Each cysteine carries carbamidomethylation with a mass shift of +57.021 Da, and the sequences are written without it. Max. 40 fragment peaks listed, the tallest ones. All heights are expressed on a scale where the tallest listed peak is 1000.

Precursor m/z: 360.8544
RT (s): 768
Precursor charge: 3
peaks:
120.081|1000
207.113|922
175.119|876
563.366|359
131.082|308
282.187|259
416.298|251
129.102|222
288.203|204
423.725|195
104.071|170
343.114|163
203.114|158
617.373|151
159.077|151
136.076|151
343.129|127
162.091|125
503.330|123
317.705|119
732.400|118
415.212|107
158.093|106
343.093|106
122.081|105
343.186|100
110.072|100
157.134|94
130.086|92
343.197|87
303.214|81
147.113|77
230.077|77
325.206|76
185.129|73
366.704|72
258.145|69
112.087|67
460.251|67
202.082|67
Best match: SFNDNSKIR [99%]
Formula: C45H73N15O16 | Calculated mass: 1079.5360 Da | Protein: Pyruvate decarboxylase isozyme 1 (PDC1, P06169) | Protein positions: 526-534 | Taxon: Saccharomyces cerevisiae | Precursor neutral mass: 1079.541 Da | Order not shown by the fragments: S1-F2
Ion assignments:
y1: 175.119
y2: 288.203
y3: 416.298
y4: 503.330
y5: 617.373
y6: 732.400
y6++: 366.704
y7++: 423.725
y1-NH3: 158.093
y7-NH3++: 415.212
a2: 207.113
internal NS: 202.082
internal ND: 230.077
imm R-NH3: 112.087
imm F: 120.081

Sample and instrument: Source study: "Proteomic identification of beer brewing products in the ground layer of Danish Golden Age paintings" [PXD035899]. Canvas samples extracted in GuHCl/TCEP/CAA/Tris at 80°C, LysC then trypsin digestion, C18 stage-tip cleanup; nanoLC C18 77 min gradient, DDA on Q Exactive HF (pilot top12, main top10) or Q Exactive HF-X. Conditions of this sample: material: painting ground layer (canvas). The protease used was trypsin. Tandem mass spectra were obtained on Q Exactive HF by means of HCD fragmentation.